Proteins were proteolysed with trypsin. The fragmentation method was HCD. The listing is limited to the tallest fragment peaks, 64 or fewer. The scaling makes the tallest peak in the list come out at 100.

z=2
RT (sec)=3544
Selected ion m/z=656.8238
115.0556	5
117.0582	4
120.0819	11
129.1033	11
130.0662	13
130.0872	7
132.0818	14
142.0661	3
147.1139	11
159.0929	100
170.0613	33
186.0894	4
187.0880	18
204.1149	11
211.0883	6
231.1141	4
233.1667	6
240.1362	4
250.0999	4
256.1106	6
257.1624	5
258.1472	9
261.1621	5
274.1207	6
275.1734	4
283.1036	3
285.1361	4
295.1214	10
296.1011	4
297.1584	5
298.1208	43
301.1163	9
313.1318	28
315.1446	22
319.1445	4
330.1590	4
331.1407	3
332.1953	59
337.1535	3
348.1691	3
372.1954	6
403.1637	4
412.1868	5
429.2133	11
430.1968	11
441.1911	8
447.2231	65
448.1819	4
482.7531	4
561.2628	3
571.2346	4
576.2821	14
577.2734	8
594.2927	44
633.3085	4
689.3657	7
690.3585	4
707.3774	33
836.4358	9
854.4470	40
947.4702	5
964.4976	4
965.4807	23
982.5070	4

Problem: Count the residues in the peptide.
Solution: Residues: 11.

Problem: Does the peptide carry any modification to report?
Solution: Yes, record deamidation on N8.

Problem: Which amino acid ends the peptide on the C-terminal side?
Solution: Lysine, written K.

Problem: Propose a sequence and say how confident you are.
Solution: GSWQFLFN(+0.98)GQK
Confidence: 99%
Next best: none

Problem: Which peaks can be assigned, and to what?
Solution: 120.0819 is Imm-F; 129.1033 is y(1)-H2O; 130.0872 is y(1)-NH3; 147.1139 is y(1); 159.0929 is Imm-W; 186.0894 is int GQ; 233.1667 is int FL-CO; 256.1106 is int SW-H2O; 257.1624 is y(2)-H2O; 258.1472 is y(2)-NH3; 261.1621 is int FL; 274.1207 is int SW; 275.1734 is y(2); 301.1163 is int N(+0.98)GQ; 313.1318 is b(3)-H2O; 315.1446 is int WQ; 331.1407 is b(3); 332.1953 is y(3); 429.2133 is y(4)-H2O; 430.1968 is y(4)-NH3; 441.1911 is b(4)-H2O; 447.2231 is y(4); 576.2821 is y(9)-NH3(2+); 594.2927 is y(5); 707.3774 is y(6); 854.4470 is y(7); 965.4807 is y(8)-NH3; 982.5070 is y(8)

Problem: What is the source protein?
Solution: UL16-binding protein 1 (ULBP1, Q9BZM6), residues 137 to 147.

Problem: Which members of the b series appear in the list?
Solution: b3.

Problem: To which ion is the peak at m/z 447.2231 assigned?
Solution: Peak at m/z 447.2231, assigned y(4): the last 4 residues (NGQK), charge 1+.

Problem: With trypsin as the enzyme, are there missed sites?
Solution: No missed cleavages.